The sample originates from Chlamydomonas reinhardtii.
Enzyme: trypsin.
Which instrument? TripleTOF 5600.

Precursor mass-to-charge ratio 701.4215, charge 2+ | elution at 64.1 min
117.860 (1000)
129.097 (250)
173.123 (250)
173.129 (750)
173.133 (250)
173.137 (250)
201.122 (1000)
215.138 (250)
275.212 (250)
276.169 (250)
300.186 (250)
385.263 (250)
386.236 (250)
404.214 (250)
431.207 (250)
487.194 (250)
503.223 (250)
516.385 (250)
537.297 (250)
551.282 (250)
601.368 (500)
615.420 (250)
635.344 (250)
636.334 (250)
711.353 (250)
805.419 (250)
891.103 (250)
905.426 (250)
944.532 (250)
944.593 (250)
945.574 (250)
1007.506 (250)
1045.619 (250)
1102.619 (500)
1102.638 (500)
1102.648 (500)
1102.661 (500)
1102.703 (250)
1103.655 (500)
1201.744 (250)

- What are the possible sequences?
  - SIVGTSLEVIQKK 99%

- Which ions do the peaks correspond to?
  y2 275.212; y5 615.420; y8 944.593; y9 1045.619; y10 1102.648; y11²⁺ 601.368; b2 201.122; b3 300.186; y3-NH3 386.236; a2 173.129; y10 iso1 1103.655

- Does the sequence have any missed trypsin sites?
  It contains 1, located after K12.

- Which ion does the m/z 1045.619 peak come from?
  You are looking at y9 at m/z 1045.619, which corresponds to the last 9 residues (TSLEVIQKK), charge 1+.